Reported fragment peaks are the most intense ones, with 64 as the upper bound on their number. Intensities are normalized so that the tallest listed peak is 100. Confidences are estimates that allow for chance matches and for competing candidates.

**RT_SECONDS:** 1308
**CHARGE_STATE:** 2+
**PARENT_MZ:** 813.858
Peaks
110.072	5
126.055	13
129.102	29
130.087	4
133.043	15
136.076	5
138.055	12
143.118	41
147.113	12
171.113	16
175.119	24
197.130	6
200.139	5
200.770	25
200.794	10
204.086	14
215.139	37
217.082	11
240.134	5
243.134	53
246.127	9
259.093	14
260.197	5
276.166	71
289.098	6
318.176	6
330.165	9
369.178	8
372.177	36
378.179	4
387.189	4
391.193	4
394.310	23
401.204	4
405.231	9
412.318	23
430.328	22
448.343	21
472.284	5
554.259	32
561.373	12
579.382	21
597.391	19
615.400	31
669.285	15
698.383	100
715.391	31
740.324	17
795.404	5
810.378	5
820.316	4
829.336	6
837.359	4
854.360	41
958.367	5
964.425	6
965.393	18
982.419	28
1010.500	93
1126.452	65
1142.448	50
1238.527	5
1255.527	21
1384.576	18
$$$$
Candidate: IEELC(+57.02)QNADYDTR
Est. probability: 99%
Alternatives: -
Modified residues: carbamidomethylation on C5; Calculated monoisotopic mass: 1625.6992 Da; Bond coverage: 11 of 12; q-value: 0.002; Protein's organism: Apis mellifera; Cleavage: one end was not made by the enzyme
Fragment ions: 175.119 [y1], 276.166 [y2], 391.193 [y3], 554.259 [y4], 669.285 [y5], 740.324 [y6], 854.360 [y7], 982.419 [y8], 1142.448 [y9], 1255.527 [y10], 1384.576 [y11], 243.134 [b2], 372.177 [b3], 964.425 [y8-H2O], 965.393 [y8-NH3], 1238.527 [y10-NH3], 215.139 [a2], 133.043 [imm. C(cam)], 136.076 [imm. Y]

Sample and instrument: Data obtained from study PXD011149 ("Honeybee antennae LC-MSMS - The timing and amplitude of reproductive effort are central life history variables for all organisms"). Origin (species): Apis mellifera. Digest: trypsin. The peptides were measured on Q Exactive.